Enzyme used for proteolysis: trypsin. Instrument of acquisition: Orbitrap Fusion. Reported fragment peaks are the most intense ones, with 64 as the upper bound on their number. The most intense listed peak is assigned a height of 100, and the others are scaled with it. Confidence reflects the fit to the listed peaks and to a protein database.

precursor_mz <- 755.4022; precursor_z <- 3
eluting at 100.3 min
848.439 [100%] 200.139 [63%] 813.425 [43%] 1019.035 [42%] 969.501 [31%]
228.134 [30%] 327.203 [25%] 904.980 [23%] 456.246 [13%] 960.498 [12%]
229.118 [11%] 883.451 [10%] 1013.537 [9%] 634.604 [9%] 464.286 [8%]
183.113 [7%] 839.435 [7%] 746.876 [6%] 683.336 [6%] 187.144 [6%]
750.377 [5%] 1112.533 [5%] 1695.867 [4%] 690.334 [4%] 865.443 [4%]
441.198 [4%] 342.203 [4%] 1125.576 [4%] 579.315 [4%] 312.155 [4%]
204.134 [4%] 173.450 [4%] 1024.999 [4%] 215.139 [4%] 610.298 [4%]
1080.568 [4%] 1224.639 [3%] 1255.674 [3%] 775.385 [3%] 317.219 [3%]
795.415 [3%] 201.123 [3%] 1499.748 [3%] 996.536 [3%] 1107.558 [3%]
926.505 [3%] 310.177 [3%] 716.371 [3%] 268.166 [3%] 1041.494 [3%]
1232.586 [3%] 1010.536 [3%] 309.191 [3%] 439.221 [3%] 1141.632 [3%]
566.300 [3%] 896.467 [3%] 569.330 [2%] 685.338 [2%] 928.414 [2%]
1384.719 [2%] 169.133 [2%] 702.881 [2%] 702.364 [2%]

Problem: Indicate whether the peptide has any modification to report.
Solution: No, nothing to report.

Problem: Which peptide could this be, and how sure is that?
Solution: NLVEIPVDENKSIPHDFIGK
Conf.: very high, 99%

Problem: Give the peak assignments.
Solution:
  204.134 y2
  317.219 y3
  464.286 y4
  579.315 y5
  716.371 y6
  813.425 y7
  926.505 y8
  1013.537 y9
  1141.632 y10
  1255.674 y11
  1384.719 y12
  1499.748 y13
  750.377 y13²⁺
  1695.867 y15
  848.439 y15²⁺
  904.980 y16²⁺
  969.501 y17²⁺
  1019.035 y18²⁺
  228.134 b2
  327.203 b3
  456.246 b4
  569.330 b5
  795.415 y7-H2O
  839.435 y15-H2O²⁺
  896.467 y16-NH3²⁺
  960.498 y17-H2O²⁺
  309.191 b3-H2O
  310.177 b3-NH3
  439.221 b4-NH3
  200.139 a2
  183.113 int. SI-H2O
  201.123 int. SI
  229.118 int. VE
  312.155 int. PVD
  342.203 int. LVE
  441.198 int. PVDE
  610.298 int. PHDFI
  683.336 int. PVDENK

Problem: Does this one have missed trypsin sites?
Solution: 1; cleavage was missed after K11.

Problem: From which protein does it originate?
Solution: Small ribosomal subunit protein uS5 (rpsE, A0A3E2V8H6, Enterocloster citroniae), residues 72 to 91; the same sequence is also encoded elsewhere (other genes: 1).

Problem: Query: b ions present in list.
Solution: b2, b3, b4 and b5.